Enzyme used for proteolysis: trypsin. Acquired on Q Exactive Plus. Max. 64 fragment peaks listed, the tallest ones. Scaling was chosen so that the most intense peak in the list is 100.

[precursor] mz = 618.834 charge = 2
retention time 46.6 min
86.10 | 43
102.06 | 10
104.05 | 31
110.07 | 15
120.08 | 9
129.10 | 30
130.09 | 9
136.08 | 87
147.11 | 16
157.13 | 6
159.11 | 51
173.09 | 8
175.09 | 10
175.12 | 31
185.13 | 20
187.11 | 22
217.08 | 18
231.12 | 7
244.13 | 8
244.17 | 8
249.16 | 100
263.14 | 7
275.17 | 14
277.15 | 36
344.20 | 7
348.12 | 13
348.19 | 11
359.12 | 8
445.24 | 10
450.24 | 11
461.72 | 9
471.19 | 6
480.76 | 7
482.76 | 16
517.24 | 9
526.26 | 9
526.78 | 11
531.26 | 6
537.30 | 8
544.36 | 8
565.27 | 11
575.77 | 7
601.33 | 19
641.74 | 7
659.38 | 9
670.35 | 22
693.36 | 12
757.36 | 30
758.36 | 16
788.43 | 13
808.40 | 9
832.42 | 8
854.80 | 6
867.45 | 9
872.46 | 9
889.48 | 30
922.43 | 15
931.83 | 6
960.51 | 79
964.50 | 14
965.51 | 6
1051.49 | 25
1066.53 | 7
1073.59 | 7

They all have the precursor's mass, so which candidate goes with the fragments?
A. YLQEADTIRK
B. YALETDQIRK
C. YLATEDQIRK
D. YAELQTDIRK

C
For the b and y ions, the match counts are 6 for A, 8 for B, 12 for C and 3 for D.

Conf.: high
Ion assignments: 86.10: imm L/I; 102.06: imm E; 129.10: y1-H2O+; 130.09: y1-NH3+; 136.08: imm Y; 147.11: y1+; 157.13: int. LA-CO; 173.09: int. AT; 185.13: int. LA; 249.16: a2+; 277.15: b2+; 348.19: b3+; 445.24: y7++; 480.76: y8++; 537.30: y9++; 544.36: y4+; 659.38: y5+; 788.43: y6+; 872.46: y7-NH3+; 889.48: y7+; 960.51: y8+; 1073.59: y9+